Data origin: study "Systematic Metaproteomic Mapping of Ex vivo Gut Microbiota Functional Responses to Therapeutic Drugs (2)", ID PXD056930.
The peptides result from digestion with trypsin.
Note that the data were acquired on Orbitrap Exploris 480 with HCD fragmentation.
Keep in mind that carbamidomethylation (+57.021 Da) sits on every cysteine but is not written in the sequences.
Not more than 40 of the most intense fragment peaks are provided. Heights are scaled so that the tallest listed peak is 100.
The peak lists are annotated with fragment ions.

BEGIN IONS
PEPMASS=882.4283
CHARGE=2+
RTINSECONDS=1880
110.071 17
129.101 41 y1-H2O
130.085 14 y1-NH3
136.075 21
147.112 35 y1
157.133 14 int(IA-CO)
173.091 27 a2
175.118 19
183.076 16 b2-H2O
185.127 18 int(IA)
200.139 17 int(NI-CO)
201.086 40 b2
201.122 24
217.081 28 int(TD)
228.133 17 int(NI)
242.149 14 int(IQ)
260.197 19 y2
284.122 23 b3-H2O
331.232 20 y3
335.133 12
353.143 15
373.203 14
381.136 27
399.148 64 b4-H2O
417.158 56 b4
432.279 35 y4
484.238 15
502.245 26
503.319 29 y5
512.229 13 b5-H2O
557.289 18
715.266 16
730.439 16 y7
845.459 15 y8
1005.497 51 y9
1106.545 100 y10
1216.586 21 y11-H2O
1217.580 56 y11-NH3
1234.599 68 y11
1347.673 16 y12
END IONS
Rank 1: EATDIQTCDNIATALK - high
Intensity explained: 80% | Cleavages seen: 12 of 15 | Precursor neutral mass: 1762.842 Da